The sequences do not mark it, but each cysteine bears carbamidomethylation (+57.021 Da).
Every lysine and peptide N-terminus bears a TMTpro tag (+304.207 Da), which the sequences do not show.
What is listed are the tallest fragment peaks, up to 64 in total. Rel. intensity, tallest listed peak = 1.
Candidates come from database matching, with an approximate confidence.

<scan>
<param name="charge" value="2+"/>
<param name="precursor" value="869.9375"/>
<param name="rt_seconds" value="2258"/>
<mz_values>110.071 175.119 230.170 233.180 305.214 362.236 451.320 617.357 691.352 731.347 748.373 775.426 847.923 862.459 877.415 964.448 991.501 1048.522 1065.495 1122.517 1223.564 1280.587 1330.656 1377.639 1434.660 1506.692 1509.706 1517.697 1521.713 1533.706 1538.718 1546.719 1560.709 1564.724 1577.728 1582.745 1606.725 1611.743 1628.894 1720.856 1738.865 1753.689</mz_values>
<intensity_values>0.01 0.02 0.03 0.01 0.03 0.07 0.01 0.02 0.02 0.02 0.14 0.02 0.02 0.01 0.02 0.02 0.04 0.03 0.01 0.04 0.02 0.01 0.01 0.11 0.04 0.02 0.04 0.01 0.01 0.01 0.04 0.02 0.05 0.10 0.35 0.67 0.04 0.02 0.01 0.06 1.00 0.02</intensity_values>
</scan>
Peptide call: GPGTGTSEGPGGAFSR 99%
Theoretical neutral mass: 1737.8607 Da; Bond coverage: 11 of 15; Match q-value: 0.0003; Neutral mass: 1737.860 Da
Matched peaks: y_1 (175.12) | intact tag (305.21) | b_1 (362.24) | b_4 (617.36) | y_7 (691.35) | y_8-NH3 (731.35) | y_8 (748.37) | b_6 (775.43) | b_7 (862.46) | y_9 (877.42) | y_10 (964.45) | b_8 (991.50) | b_9 (1048.52) | y_11 (1065.50) | y_12 (1122.52) | y_13 (1223.56) | y_14 (1280.59) | b_13 (1330.66) | y_15 (1377.64) | prec (1738.87)

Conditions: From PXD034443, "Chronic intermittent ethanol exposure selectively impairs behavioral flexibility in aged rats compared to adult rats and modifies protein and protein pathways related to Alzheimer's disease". Taxon: Rattus norvegicus. The sample: material: hippocampus; time: young adult (8 weeks old at start); tmt mix: ethanol gavage and water gavage rats; fraction: 18. The protease used was trypsin. Measured on Q Exactive HF.